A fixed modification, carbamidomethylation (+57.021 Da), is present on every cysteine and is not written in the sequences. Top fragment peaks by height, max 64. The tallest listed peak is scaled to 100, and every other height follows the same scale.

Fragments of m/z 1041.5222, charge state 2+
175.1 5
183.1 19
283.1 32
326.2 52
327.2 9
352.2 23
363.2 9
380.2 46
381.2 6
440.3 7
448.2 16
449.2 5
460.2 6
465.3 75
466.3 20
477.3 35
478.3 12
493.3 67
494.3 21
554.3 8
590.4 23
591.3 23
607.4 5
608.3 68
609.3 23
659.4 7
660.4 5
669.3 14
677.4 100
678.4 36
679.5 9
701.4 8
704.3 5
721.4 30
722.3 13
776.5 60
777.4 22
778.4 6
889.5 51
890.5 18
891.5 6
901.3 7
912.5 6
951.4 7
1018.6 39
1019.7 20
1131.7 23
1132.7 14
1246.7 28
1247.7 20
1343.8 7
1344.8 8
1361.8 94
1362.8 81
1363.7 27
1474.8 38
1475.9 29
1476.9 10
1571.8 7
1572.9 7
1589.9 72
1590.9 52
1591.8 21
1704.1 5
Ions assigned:
175.1: y1
363.2: y3
477.3: y4
590.4: y5
677.4: y6
776.5: y7
889.5: y8
1018.6: y9
1131.7: y10
1246.7: y11
1361.8: y12
1474.8: y13
1589.9: y14
283.1: b3
380.2: b4
493.3: b5
608.3: b6
721.4: b7
951.4: b9
460.2: y4-NH3
659.4: y6-H2O
1343.8: y12-H2O
1344.8: y12-NH3
1571.8: y14-H2O
1572.9: y14-NH3
591.3: b6-NH3
704.3: b7-NH3
352.2: a4
465.3: a5
381.2: b4 M+1
478.3: y4 M+1
494.3: b5 M+1
609.3: b6 M+1
678.4: y6 M+1
722.3: b7 M+1
777.4: y7 M+1
890.5: y8 M+1
1019.7: y9 M+1
1132.7: y10 M+1
1247.7: y11 M+1
1362.8: y12 M+1
1475.9: y13 M+1
1590.9: y14 M+1
Candidate: [Gln->pyro-Glu]-QGNPIDIDDLEIVSLNTSR, probability 99%
Chemical formula: C88H144N24O34
Calculated mass: 2081.0277 Da
Precursor mass error: +1.0 ppm
Backbone bonds with an ion: 15 of 18
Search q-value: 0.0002

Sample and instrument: Sample conditions: organism: enrichment culture (Acetobacterium wieringae and Comamonas sp.); material: cells; medium: H2/bicarbonate minimal medium; treatment: isoprene; time: 10 days. Digestion: trypsin. Spectra were recorded on Orbitrap Fusion Lumos using HCD fragmentation. Fragment masses are of low resolution, good to about 0.5 m/z.